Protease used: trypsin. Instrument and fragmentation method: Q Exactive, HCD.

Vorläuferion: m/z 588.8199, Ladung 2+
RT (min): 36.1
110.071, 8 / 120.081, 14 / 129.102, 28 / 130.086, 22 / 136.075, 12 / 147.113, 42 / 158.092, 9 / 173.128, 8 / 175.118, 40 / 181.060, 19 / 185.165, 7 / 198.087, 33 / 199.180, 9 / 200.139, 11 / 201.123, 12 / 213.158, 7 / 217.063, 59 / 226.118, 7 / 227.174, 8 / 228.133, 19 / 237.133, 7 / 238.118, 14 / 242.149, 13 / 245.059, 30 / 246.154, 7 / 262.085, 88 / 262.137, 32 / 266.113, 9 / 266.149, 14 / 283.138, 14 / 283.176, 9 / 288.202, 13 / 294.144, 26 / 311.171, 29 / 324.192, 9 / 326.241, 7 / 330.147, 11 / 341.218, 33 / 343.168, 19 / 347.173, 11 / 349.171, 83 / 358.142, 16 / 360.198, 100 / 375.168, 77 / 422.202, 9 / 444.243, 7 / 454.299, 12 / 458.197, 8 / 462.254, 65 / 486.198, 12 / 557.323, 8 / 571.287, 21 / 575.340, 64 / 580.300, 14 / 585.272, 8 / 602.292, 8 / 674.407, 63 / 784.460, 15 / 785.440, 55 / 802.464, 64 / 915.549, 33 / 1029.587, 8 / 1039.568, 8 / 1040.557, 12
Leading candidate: M(+15.99)NIQVLLSDK
Posterior probability: 0.99
Chemical formula: C50H89N13O17S
Mass error: +2.7 ppm
Matched intensity: 69%
Bonds covered: 9 of 9
Neutral mass: 1175.625 Da
Assignments: 147.113: y1, 262.137: y2, 349.171: y3, 462.254: y4, 575.340: y5, 674.407: y6, 802.464: y7, 915.549: y8, 1029.587: y9, 262.085: b2, 375.168: b3, 602.292: b5, 129.102: y1-H2O, 130.086: y1-NH3, 444.243: y4-H2O, 557.323: y5-H2O, 784.460: y7-H2O, 785.440: y7-NH3, 198.087: b2-CH4SO, 245.059: b2-NH3, 311.171: b3-CH4SO, 358.142: b3-NH3, 486.198: b4-NH3, 585.272: b5-NH3, 347.173: a3, 580.300: prec-NH3 2+, 173.128: int. LS-CO, 185.165: int. VL-CO, 199.180: int. LL-CO, 200.139: int. NI-CO, 201.123: int. LS, 213.158: int. VL, 227.174: int. LL, 228.133: int. NI, 242.149: int. IQ, 326.241: int. VLL, 341.218: int. IQV, 454.299: int. IQVL